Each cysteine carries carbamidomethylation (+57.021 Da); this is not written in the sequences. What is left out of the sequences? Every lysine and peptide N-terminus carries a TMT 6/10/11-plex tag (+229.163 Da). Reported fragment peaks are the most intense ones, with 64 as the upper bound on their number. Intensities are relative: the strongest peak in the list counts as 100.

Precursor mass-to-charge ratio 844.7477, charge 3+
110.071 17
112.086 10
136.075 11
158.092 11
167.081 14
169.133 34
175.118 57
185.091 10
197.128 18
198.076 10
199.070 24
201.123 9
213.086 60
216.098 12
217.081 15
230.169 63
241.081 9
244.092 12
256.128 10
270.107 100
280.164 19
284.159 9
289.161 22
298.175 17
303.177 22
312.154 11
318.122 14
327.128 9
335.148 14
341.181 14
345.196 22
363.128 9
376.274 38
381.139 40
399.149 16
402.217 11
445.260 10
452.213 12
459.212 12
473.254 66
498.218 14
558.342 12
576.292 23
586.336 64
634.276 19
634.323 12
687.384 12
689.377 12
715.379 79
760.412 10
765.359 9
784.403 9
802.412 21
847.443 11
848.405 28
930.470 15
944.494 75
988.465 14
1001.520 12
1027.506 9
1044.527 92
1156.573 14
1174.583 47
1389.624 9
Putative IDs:
1. DGALESQDTENVPVTLSEENR (0.99)
PTMs: only the fixed ones
Chemical formula: C101[13C]4H171N28[15N]O43
Precursor error: +0.9 ppm
Backbone bonds with an ion: 13 of 20
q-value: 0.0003
Protein match: ATP-binding cassette sub-family C member 4 (ABCC4, O15439)
Protein positions: 671-691
Species: Homo sapiens
Measured neutral mass: 2531.221 Da
Assignments:
1044.527	y9
715.379	b5
473.254	b3
586.336	b4
230.169	cleaved tag
175.118	y1
848.405	y7
345.196	b1
289.161	y2
802.412	b6
634.276	y5
280.164	int. PVT-18
298.175	int. PVT
930.470	b7
558.342	a4
687.384	a5
402.217	b2
158.092	y1-17
112.086	imm. R-17
445.260	a3
784.403	b6-18
1389.624	b11

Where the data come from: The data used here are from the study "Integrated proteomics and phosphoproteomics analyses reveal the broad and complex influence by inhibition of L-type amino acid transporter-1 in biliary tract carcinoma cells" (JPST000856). The sample was sourced from Homo sapiens. Sample conditions: strain: HuCCT1; material: biliary tract cancer cells; extract: whole proteome. enzyme=trypsin. Instrument of acquisition: Q Exactive.